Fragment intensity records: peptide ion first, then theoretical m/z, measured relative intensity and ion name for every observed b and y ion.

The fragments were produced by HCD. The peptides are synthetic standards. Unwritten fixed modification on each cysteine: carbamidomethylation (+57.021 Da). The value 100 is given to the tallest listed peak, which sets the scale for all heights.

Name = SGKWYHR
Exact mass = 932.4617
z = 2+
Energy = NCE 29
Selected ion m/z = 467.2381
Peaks
145.061 / 4% (b2)
175.119 / 29% (y1)
273.156 / 10% (b3)
312.178 / 16% (y2)
331.164 / 1% (y4++)
395.211 / 21% (y5++)
423.722 / 16% (y6++)
459.235 / 18% (b4)
475.241 / 53% (y3)
622.298 / 3% (b5)
661.320 / 100% (y4)
759.357 / 6% (b6)
789.415 / 5% (y5)
846.437 / 1% (y6)
//

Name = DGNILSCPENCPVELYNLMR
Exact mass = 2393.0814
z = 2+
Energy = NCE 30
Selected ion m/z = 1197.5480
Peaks
173.056 / 6% (b2)
175.119 / 21% (y1)
287.099 / 100% (b3)
306.159 / 17% (y2)
400.183 / 65% (b4)
419.243 / 6% (y3)
513.267 / 22% (b5)
533.286 / 30% (y4)
600.299 / 14% (b6)
696.350 / 34% (y5)
760.329 / 7% (b7)
809.434 / 37% (y6)
817.887 / 21% (y13++)
938.476 / 34% (y7)
1134.598 / 84% (y9)
1294.628 / 29% (y10)
1408.671 / 16% (y11)
1634.766 / 78% (y13)
1794.797 / 5% (y14)
1881.829 / 17% (y15)
//

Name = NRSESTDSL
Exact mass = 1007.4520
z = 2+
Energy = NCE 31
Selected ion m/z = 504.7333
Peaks
132.102 / 30% (y1)
219.134 / 32% (y2)
244.117 / 1% (b4++)
271.151 / 8% (b2)
287.633 / 1% (b5++)
334.161 / 1% (y3)
358.183 / 3% (b3)
395.670 / 1% (b7++)
439.186 / 2% (b8++)
487.226 / 22% (b4)
574.258 / 20% (b5)
675.306 / 19% (b6)
790.333 / 100% (b7)
877.365 / 30% (b8)
//

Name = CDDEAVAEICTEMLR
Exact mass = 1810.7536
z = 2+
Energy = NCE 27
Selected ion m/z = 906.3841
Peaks
276.065 / 10% (b2)
391.092 / 24% (b3)
520.134 / 10% (b4)
591.172 / 37% (b5)
690.240 / 9% (b6)
809.364 / 29% (y6)
922.448 / 32% (y7)
1051.491 / 57% (y8)
1122.528 / 100% (y9)
1221.597 / 39% (y10)
1292.634 / 30% (y11)
//

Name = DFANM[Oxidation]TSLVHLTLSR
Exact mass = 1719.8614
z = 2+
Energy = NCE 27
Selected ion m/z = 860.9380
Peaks
175.119 / 14% (y1)
262.151 / 26% (y2)
263.103 / 35% (b2)
334.140 / 19% (b3)
375.235 / 17% (y3)
448.183 / 14% (b4)
476.283 / 50% (y4)
563.833 / 9% (y10++)
589.367 / 33% (y5)
595.218 / 22% (b5)
637.350 / 20% (y11++)
694.372 / 56% (y12++)
696.266 / 9% (b6)
726.426 / 100% (y6)
729.890 / 68% (y13++)
803.424 / 46% (y14++)
825.494 / 64% (y7)
896.382 / 10% (b8)
938.578 / 20% (y8)
1025.610 / 61% (y9)
1126.658 / 77% (y10)
1132.509 / 14% (b10)
1245.593 / 19% (b11)
1273.693 / 23% (y11)
//

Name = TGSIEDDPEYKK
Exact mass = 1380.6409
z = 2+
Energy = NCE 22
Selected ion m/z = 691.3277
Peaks
147.113 / 10% (y1)
159.076 / 5% (b2)
246.108 / 18% (b3)
275.208 / 10% (y2)
359.193 / 11% (b4)
438.271 / 17% (y3)
488.235 / 11% (b5)
512.235 / 2% (y8++)
567.314 / 1% (y4)
568.777 / 23% (y9++)
603.262 / 26% (b6)
612.293 / 46% (y10++)
618.275 / 1% (b11++)
640.804 / 17% (y11++)
664.366 / 100% (y5)
718.289 / 74% (b7)
779.393 / 25% (y6)
894.420 / 25% (y7)
944.384 / 8% (b9)
1023.463 / 40% (y8)
1107.448 / 5% (b10)
1136.547 / 7% (y9)
1223.579 / 4% (y10)
1235.543 / 5% (b11)
//

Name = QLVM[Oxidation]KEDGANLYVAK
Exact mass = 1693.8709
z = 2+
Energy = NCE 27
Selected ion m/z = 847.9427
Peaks
147.113 / 32% (y1)
218.150 / 100% (y2)
242.150 / 52% (b2)
317.218 / 68% (y3)
341.218 / 48% (b3)
480.282 / 44% (y4)
488.254 / 16% (b4)
551.763 / 17% (b10++)
593.366 / 13% (y5)
604.320 / 13% (y11++)
608.306 / 32% (b11++)
616.349 / 5% (b5)
677.837 / 48% (y12++)
689.837 / 21% (b12++)
707.409 / 13% (y6)
727.371 / 68% (y13++)
739.371 / 9% (b13++)
745.391 / 9% (b6)
774.890 / 5% (b14++)
778.446 / 5% (y7)
783.913 / 12% (y14++)
835.467 / 58% (y8)
860.418 / 15% (b7)
950.494 / 43% (y9)
1079.537 / 71% (y10)
1102.520 / 4% (b10)
1207.632 / 45% (y11)
1215.604 / 10% (b11)
1354.667 / 34% (y12)
1378.667 / 8% (b12)
1453.736 / 16% (y13)
1477.736 / 9% (b13)
//

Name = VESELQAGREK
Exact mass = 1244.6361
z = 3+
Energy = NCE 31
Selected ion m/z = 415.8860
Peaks
147.113 / 31% (y1)
229.118 / 44% (b2)
344.690 / 8% (y6++)
401.233 / 31% (y7++)
445.193 / 7% (b4)
465.754 / 13% (y8++)
489.278 / 46% (y4)
509.270 / 98% (y9++)
560.315 / 100% (y5)
573.791 / 57% (y10++)
688.374 / 82% (y6)
801.458 / 39% (y7)
930.500 / 11% (y8)
//

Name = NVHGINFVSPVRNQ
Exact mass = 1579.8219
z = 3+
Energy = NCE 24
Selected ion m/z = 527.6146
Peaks
147.076 / 1% (y1)
214.119 / 1% (b2)
261.119 / 1% (y2)
307.174 / 33% (y5++)
318.167 / 2% (b6++)
350.690 / 26% (y6++)
391.701 / 17% (b7++)
400.225 / 1% (y7++)
408.199 / 1% (b4)
417.220 / 3% (y3)
441.235 / 8% (b8++)
484.751 / 13% (b9++)
516.289 / 6% (y4)
521.283 / 3% (b5)
613.342 / 59% (y5)
635.326 / 13% (b6)
660.862 / 1% (b12++)
684.363 / 1% (y12++)
700.374 / 100% (y6)
717.884 / 1% (b13++)
782.394 / 63% (b7)
799.442 / 5% (y7)
881.463 / 14% (b8)
968.495 / 5% (b9)
//

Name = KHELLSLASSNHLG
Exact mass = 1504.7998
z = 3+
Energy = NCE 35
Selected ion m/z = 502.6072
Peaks
189.123 / 10% (y2)
254.648 / 7% (b4++)
264.132 / 2% (y5++)
266.161 / 23% (b2)
307.648 / 11% (y6++)
311.190 / 11% (b5++)
326.182 / 56% (y3)
343.167 / 5% (y7++)
354.706 / 26% (b6++)
395.204 / 15% (b3)
399.709 / 2% (y8++)
411.248 / 17% (b7++)
440.225 / 19% (y4)
446.766 / 4% (b8++)
490.282 / 13% (b9++)
508.288 / 29% (b4)
527.257 / 36% (y5)
533.798 / 1% (b10++)
614.289 / 100% (y6)
621.372 / 22% (b5)
659.349 / 1% (b12++)
685.326 / 79% (y7)
708.404 / 59% (b6)
798.410 / 9% (y8)
821.488 / 17% (b7)
885.442 / 8% (y9)
892.525 / 4% (b8)
//

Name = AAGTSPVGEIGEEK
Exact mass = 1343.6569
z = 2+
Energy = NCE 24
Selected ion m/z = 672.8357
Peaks
143.081 / 10% (b2)
147.113 / 8% (y1)
200.103 / 8% (b3)
276.155 / 5% (y2)
301.151 / 20% (b4)
388.183 / 17% (b5)
462.219 / 12% (y4)
479.248 / 49% (y9++)
522.764 / 27% (y10++)
573.288 / 7% (y11++)
575.304 / 11% (y5)
584.304 / 6% (b7)
601.799 / 12% (y12++)
637.317 / 6% (y13++)
641.325 / 3% (b8)
704.346 / 5% (y6)
761.368 / 29% (y7)
860.436 / 9% (y8)
883.452 / 4% (b10)
957.489 / 100% (y9)
1044.521 / 37% (y10)
1145.568 / 4% (y11)
1202.590 / 10% (y12)
//